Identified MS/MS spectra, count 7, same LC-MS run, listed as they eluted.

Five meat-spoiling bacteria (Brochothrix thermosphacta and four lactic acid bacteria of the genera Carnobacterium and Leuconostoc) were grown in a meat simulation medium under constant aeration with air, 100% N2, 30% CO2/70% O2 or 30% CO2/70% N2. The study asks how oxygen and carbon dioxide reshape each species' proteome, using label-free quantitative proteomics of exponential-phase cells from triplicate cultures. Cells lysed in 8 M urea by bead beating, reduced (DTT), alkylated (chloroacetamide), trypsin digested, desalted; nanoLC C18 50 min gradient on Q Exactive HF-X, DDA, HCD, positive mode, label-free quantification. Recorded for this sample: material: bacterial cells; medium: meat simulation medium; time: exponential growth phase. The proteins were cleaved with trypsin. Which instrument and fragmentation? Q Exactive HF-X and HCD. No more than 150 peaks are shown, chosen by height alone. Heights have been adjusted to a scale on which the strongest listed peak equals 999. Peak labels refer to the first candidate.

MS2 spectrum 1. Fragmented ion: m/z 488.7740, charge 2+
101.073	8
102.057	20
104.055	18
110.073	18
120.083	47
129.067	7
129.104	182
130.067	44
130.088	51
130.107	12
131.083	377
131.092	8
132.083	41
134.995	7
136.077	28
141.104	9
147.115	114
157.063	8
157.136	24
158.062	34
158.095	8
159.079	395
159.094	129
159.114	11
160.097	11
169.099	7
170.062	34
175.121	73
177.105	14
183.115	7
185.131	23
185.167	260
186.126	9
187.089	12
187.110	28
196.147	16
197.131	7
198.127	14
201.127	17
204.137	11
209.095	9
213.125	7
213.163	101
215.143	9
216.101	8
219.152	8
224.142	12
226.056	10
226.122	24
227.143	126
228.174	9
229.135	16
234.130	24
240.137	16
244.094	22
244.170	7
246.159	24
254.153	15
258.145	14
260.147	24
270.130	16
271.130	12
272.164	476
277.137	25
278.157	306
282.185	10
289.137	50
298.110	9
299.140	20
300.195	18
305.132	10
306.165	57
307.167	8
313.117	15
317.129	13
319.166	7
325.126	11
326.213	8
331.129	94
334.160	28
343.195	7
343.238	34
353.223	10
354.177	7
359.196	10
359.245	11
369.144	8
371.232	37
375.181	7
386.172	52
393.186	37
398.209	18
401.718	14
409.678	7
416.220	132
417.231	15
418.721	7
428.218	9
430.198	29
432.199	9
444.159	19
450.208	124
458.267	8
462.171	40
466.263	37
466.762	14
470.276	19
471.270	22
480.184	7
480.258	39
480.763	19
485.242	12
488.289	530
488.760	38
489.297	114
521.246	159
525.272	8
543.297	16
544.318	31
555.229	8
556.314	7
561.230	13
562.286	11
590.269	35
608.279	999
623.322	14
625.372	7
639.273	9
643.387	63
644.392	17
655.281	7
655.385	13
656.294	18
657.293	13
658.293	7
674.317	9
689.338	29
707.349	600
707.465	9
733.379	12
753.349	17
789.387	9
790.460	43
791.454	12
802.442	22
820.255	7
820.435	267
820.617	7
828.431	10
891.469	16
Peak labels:
272.164 b4-H2O++
129.104 y1-H2O
416.220 y4
159.094 immonium W
147.115 y1
643.387 y6
306.165 a2
130.088 y1-NH3
120.083 immonium F
790.460 y7
480.258 prec-NH3++
544.318 y5
334.160 b2
480.763 prec-NH3++ isotope
398.209 y4-H2O
644.392 y6 isotope
130.107 y1-H2O isotope
160.097 immonium W isotope
131.092 y1-NH3 isotope
307.167 a2 isotope
625.372 y6-H2O
319.166 y3
Putative IDs:
#1 WFVKPGDK | 90%
Modifications: none; Chemical formula: C48H69N11O11; Monoisotopic mass: 975.5178 Da; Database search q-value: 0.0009

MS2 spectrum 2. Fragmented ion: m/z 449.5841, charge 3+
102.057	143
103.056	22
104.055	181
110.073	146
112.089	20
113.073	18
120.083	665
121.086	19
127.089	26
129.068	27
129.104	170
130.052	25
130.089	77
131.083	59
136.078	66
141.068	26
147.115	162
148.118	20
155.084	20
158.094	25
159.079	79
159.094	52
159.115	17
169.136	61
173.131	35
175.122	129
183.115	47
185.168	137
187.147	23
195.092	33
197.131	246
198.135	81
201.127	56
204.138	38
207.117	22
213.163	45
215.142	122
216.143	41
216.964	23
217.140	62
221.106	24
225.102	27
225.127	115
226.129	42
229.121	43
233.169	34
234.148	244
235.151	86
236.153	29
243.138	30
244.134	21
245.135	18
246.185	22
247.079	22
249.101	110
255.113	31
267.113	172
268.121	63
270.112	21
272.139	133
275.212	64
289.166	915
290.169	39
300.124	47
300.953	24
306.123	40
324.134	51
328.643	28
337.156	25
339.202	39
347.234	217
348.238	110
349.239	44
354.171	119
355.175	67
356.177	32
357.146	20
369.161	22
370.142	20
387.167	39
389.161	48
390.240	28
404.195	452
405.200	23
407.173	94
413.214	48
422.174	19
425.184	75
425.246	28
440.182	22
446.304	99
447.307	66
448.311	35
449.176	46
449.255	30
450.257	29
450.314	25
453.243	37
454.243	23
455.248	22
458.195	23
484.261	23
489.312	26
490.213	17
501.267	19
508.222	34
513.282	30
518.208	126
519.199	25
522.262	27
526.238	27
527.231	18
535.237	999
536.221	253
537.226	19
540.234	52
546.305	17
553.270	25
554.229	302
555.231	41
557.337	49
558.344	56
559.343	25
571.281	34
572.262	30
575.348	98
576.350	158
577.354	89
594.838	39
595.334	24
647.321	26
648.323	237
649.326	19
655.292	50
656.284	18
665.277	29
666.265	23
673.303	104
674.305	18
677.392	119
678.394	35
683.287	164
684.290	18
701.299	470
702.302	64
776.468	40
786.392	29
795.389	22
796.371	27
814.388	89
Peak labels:
129.104 y1-H2O
147.115 y1
677.392 y6
159.079 b2
130.089 y1-NH3
275.212 y2
131.083 a2
776.468 y7
339.202 y6++
594.838 y11++
678.394 y6 isotope
571.281 b6
390.240 y3
141.068 b2-H2O
489.312 y4
553.270 b6-H2O
458.195 b5
440.182 b5-H2O
148.118 y1 isotope
546.305 y10++
Putative IDs:
#1 TGPSDLVTSVDKK | 90%
Modifications: none; Chemical formula: C57H99N15O22; Monoisotopic mass: 1345.7089 Da; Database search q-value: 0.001
Further peaks fit a co-eluting peptide: EHGTEFLMDNR (3+, m/z 450.21): y1 175.122, b2 267.113, y2 289.166, b3 324.134, y3 404.195, b4 425.184, y4 535.237, b5 554.229, y5 648.323, b6 701.299, y6 795.389, b7 814.388

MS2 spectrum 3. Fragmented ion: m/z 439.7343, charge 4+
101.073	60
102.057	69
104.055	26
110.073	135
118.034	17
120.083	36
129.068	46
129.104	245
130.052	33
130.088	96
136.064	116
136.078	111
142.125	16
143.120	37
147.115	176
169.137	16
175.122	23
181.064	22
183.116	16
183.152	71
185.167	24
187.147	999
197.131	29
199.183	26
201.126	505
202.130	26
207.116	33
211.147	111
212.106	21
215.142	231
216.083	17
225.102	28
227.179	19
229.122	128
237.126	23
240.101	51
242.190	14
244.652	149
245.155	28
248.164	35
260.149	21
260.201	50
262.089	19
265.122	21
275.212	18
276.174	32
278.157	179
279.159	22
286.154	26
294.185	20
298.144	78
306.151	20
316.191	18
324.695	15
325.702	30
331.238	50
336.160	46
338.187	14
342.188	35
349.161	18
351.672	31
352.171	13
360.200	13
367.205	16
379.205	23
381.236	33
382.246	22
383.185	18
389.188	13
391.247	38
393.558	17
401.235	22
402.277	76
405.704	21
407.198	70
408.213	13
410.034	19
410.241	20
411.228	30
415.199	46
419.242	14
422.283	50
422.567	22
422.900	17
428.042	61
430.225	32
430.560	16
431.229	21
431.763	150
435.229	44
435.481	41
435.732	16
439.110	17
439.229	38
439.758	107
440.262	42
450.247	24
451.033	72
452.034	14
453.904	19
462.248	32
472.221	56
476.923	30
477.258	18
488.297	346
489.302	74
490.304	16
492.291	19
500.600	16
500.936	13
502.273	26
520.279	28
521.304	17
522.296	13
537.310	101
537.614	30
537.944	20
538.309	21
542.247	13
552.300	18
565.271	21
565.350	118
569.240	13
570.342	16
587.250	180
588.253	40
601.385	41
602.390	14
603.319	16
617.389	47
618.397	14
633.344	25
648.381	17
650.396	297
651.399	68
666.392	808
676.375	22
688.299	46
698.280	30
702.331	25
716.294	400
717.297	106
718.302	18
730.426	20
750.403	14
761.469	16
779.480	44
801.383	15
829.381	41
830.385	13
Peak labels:
129.104 y1-H2O
147.115 y1
110.073 immonium H
136.078 immonium Y
130.088 y1-NH3
101.073 a1
240.101 b2-NH3
435.229 prec-H2O++++
435.481 prec-NH3++++
248.164 y2
462.248 b8-H2O++
351.672 y6++
476.923 y12+++
104.055 immonium M
702.331 y6
633.344 y11++
450.247 y4
379.205 y3
422.567 y11+++
565.271 y5
405.704 b7-H2O++
477.258 y12+++ isotope
349.161 b6-H2O++
422.900 y11+++ isotope
393.558 y10+++
521.304 y9++
435.732 prec-NH3++++ isotope
500.600 y13+++
750.403 y13++
408.213 y7++
500.936 y13+++ isotope
352.171 y6++ isotope
Putative IDs:
#1 QQAYSHLLIHDAMTK | 90%
Modifications: none; Chemical formula: C77H122N22O23S; Monoisotopic mass: 1754.8774 Da; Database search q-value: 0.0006
Further peaks fit a co-eluting peptide: REEGDELPIMK (3+, m/z 439.56): y2 278.157, b2 286.154, b3 415.199, b4 472.221, y4 488.297, b5 587.250, y5 601.385, b6 716.294, y6 730.426, b7 829.381

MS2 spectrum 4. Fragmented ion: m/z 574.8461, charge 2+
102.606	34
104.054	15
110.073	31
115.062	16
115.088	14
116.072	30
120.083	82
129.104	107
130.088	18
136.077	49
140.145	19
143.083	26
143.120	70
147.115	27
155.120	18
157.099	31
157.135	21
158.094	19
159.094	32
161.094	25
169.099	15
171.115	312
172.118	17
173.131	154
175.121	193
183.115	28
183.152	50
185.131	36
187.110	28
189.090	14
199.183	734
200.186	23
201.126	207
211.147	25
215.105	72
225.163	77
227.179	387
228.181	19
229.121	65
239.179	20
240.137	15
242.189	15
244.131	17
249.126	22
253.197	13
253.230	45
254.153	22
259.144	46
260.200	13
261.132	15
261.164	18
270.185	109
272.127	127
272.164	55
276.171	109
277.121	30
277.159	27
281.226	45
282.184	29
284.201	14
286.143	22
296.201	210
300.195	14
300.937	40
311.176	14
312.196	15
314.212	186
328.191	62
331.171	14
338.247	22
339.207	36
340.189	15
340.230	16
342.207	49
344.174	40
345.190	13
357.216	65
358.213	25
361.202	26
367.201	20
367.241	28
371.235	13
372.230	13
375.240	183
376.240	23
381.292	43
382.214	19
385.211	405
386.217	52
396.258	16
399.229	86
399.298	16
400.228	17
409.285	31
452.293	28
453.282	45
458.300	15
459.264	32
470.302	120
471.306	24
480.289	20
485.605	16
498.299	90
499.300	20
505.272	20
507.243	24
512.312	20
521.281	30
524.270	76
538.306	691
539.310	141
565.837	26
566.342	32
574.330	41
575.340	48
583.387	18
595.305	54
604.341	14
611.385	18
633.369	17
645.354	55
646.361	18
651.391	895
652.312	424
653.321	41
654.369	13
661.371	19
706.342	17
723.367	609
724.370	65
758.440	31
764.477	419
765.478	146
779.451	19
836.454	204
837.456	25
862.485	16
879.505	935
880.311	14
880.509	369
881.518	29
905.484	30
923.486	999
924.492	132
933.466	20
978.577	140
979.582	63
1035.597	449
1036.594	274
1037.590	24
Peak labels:
879.505 y7
651.391 y5
199.183 internal-IL-CO
538.306 y4
1035.597 y9
764.477 y6
385.211 b4
227.179 internal-IL
880.509 y7 isotope
171.115 b2
1036.594 y9 isotope
201.126 internal-VT
175.121 y1
375.240 y3
173.131 internal-VT-CO
765.478 y6 isotope
539.310 y4 isotope
978.577 y8
272.127 internal-GVD
470.302 a5
276.171 y2
270.185 b3
129.104 internal-GV-CO
498.299 b5
215.105 internal-VD
143.120 a2
357.216 a4
229.121 internal-DI
979.582 y8 isotope
328.191 internal-VDI
386.217 b4 isotope
342.207 internal-DIL
136.077 immonium Y
259.144 y2-NH3
566.342 prec-H2O++ isotope
157.099 internal-GV
521.281 y4-NH3
881.518 y7 2nd isotope
183.115 internal-VT-H2O
187.110 internal-VD-CO
277.159 internal-LY
565.837 prec-H2O++
358.213 y3-NH3
471.306 a5 isotope
1037.590 y9 2nd isotope
376.240 y3 isotope
200.186 internal-IL-CO isotope
505.272 internal-DILY
480.289 b5-H2O
367.201 b4-H2O
499.300 b5 isotope
158.094 y1-NH3
228.181 internal-IL isotope
611.385 b6
583.387 a6
172.118 b2 isotope
862.485 y7-NH3
242.189 a3
Putative IDs:
#1 LGVDILYVTR | 99%
Modifications: none; Chemical formula: C53H89N13O15; Monoisotopic mass: 1147.6601 Da; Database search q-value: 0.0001

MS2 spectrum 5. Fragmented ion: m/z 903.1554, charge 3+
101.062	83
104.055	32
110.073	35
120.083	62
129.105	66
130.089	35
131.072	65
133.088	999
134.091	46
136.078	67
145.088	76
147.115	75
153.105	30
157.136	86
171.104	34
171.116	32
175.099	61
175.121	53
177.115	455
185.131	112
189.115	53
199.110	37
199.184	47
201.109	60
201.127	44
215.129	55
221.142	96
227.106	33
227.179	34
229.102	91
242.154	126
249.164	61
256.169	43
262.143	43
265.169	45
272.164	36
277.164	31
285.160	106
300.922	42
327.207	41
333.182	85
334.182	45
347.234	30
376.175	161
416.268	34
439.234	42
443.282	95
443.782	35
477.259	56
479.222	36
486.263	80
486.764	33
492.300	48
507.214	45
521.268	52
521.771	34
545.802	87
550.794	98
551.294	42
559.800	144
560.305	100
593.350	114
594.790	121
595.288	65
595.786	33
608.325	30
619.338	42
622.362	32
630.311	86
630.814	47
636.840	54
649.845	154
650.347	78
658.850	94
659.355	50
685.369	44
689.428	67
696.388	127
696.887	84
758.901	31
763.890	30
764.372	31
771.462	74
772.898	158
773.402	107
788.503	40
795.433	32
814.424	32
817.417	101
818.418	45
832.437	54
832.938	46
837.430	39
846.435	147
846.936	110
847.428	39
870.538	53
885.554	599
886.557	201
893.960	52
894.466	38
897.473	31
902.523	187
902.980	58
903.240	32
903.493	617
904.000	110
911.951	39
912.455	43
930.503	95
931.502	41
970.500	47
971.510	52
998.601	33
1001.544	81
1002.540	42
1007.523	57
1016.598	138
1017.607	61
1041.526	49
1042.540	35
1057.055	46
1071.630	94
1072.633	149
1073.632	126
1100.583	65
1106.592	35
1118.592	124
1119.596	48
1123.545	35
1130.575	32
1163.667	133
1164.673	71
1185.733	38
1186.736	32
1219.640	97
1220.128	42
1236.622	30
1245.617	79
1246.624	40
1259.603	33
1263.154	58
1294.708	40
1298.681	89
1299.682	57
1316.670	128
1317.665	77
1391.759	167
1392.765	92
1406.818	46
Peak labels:
885.554 y9
886.557 y9 isotope
1391.759 y13
376.175 internal-PMF
772.898 b15++
649.845 b13-H2O++
846.435 b16++
559.800 b11++
1016.598 y10
1163.667 y11
696.388 y13++
242.154 b3
1118.592 b11
593.350 b6
846.936 b16++ isotope
773.402 b15++ isotope
560.305 b11++ isotope
550.794 b11-H2O++
443.282 y9++
658.850 b13++
1392.765 y13 isotope
1298.681 b13-H2O
696.887 y13++ isotope
486.263 b10++
650.347 b13-H2O++ isotope
147.115 y1
1164.673 y11 isotope
689.428 y7
129.105 y1-H2O
1100.583 b11-H2O
120.083 immonium F
1017.607 y10 isotope
1299.682 b13-H2O isotope
477.259 b10-H2O++
971.510 b10
659.355 b13++ isotope
492.300 b5
1119.596 b11 isotope
507.214 internal-PMFM
201.127 y4-NH3++
912.455 b17++ isotope
551.294 b11-H2O++ isotope
1294.708 y12
788.503 y8
911.951 b17++
837.430 b16-H2O++
272.164 internal-GTL
130.089 y1-NH3
443.782 y9++ isotope
110.073 immonium H
486.764 b10++ isotope
795.433 y15++
104.055 immonium M
897.473 prec-NH3+++
347.234 y3
608.325 b12++
763.890 b15-H2O++
Putative IDs:
#1 AGIIHTPHGSFPTPMFMPVGTLATVK | 99%
Modifications: none; Chemical formula: C125H195N31O32S2; Monoisotopic mass: 2706.4026 Da; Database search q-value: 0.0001; Protein match: Queuine tRNA-ribosyltransferase (tgt, A0A1D2LQ71); Species: Brochothrix thermosphacta

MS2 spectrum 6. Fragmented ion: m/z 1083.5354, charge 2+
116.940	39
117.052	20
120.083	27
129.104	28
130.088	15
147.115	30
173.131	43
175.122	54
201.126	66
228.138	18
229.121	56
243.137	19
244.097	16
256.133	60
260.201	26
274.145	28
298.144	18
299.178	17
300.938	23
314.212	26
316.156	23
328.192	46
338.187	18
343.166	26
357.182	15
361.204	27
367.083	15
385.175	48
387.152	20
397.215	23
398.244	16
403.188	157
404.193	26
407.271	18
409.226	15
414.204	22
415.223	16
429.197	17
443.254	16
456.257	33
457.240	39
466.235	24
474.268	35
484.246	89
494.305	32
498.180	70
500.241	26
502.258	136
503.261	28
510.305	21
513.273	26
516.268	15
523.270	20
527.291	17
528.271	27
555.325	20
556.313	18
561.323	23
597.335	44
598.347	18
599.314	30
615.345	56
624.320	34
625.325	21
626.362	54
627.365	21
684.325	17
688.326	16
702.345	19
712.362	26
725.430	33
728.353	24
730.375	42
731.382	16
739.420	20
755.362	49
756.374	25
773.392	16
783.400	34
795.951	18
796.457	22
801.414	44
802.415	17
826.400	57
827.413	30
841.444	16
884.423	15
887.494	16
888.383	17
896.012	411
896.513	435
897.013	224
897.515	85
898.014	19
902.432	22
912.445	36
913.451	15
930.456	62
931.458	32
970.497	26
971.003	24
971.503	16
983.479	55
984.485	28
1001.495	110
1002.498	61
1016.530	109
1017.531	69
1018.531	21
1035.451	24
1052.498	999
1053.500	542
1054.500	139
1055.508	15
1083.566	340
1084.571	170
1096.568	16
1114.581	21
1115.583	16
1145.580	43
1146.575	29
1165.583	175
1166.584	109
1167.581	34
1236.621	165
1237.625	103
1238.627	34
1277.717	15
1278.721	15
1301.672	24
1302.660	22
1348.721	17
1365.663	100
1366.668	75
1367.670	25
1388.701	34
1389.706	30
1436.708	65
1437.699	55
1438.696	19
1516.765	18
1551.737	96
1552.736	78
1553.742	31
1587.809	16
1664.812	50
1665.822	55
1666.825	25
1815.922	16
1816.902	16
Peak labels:
1052.498 y9
1053.500 y9 isotope
1165.583 y10
1236.621 y11
403.188 b4
1054.500 y9 2nd isotope
502.258 b5
1001.495 b10
1166.584 y10 isotope
1237.625 y11 isotope
1365.663 y12
1551.737 y14
484.246 b5-H2O
1552.736 y14 isotope
1366.668 y12 isotope
201.126 internal-VE-CO
1436.708 y13
930.456 b9
1002.498 b10 isotope
256.133 b3-H2O
826.400 y7
615.345 b6
229.121 internal-VE
1437.699 y13 isotope
1665.822 y15 isotope
983.479 b10-H2O
175.122 y1
1664.812 y15
755.362 y6
385.175 b4-H2O
328.192 internal-VEV
801.414 b8
597.335 b6-H2O
730.375 b7
457.240 internal-EVLD
912.445 b9-H2O
624.320 y5
1167.581 y10 2nd isotope
783.400 b8-H2O
1238.627 y11 2nd isotope
931.458 b9 isotope
1553.742 y14 2nd isotope
503.261 b5 isotope
274.145 b3
984.485 b10-H2O isotope
404.193 b4 isotope
712.362 b7-H2O
1666.825 y15 2nd isotope
1367.670 y12 2nd isotope
316.156 internal-SVE
1114.581 b11
625.325 y5 isotope
523.270 y4
1438.696 y13 2nd isotope
298.144 internal-PEA
338.187 y2
802.415 b8 isotope
731.382 b7 isotope
1096.568 b11-H2O
1115.583 b11 isotope
415.223 internal-SVEV
409.226 y3
913.451 b9-H2O isotope
1055.508 y9 3rd isotope
Putative IDs:
#1 SSVEVLDAEAIPEAMTNAYR | 99%
Modifications: none; Chemical formula: C92H148N24O34S; Monoisotopic mass: 2165.0310 Da; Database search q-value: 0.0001

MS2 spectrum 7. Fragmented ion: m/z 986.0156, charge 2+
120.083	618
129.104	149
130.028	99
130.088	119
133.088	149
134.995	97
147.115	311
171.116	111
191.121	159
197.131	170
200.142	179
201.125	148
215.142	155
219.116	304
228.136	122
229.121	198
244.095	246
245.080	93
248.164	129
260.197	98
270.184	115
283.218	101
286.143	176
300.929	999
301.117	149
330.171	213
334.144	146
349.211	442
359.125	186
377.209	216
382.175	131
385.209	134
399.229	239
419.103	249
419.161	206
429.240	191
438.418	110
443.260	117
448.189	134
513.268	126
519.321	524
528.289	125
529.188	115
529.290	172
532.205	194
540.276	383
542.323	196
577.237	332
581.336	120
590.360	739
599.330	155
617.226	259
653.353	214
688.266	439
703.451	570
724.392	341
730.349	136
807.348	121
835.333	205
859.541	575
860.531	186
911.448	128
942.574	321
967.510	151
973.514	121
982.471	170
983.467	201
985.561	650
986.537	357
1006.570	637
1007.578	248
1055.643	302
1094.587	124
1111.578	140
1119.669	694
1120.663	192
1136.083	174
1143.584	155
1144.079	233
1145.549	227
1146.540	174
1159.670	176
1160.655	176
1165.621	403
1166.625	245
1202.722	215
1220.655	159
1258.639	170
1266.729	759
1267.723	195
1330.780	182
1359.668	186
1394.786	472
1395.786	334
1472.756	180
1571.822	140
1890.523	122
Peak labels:
1266.729 y12
590.360 y6
1119.669 y11
1006.570 y10
120.083 immonium F
859.541 y9
703.451 y7
519.321 y5
1394.786 y14
349.211 y3
688.266 b7-NH3
1395.786 y14 isotope
577.237 b5
942.574 y10-CH4SO
147.115 y1
219.116 b2
617.226 b6-NH3
1007.578 y10 isotope
835.333 b8-NH3
1267.723 y12 isotope
1120.663 y11 isotope
359.125 internal-DNE
191.121 a2
301.117 internal-ADN
129.104 y1-H2O
334.144 b3
448.189 b4
248.164 y2
130.088 y1-NH3
270.184 internal-GVI
Putative IDs:
#1 FADNEGAFLM[+15.9949]GVIAGLTTK | 99%
Modifications: oxidation on M10; Chemical formula: C88H139N21O28S; Monoisotopic mass: 1969.9819 Da; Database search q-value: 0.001; Protein match: BMP family ABC transporter substrate-binding protein (nupN, A0A1D2KQK5); Species: Brochothrix thermosphacta